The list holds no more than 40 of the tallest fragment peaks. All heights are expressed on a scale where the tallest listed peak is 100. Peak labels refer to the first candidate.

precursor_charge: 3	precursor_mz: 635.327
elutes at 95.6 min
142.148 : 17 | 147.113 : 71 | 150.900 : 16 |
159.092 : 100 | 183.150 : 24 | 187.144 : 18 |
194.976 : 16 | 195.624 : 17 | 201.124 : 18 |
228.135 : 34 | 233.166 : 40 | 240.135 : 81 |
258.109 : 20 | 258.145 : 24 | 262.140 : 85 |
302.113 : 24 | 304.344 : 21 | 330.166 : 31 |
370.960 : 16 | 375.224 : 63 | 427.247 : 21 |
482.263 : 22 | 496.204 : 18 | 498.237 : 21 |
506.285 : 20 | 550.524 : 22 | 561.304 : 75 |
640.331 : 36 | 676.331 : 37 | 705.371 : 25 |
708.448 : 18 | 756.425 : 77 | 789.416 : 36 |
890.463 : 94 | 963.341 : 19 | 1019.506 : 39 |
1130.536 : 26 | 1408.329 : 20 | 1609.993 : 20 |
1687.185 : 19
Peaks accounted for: 147.113 = y1, 262.140 = y2, 375.224 = y3, 561.304 = y4, 676.331 = y5, 789.416 = y6, 890.463 = y7, 1019.506 = y8, 258.145 = b2, 1130.536 = y9-NH3, 240.135 = b2-H2O, 482.263 = b4-H2O, 640.331 = b6-H2O, 228.135 = internal VQ, 258.109 = internal QE, 302.113 = internal DW, 330.166 = internal IES, 159.092 = immonium W
Putative peptide: EKIESAVQETLDWLDK
How sure: very strong, 99%
Mods: none
Chemical formula: C84H134N20O30
Monoisotopic mass: 1902.9575 Da
Explained intensity: 64%
Precursor neutral mass: 1902.959 Da
Stretches of unproven order: E1-K2, I3-Q8

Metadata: Enzyme: trypsin. Note that the instrument was Q Exactive.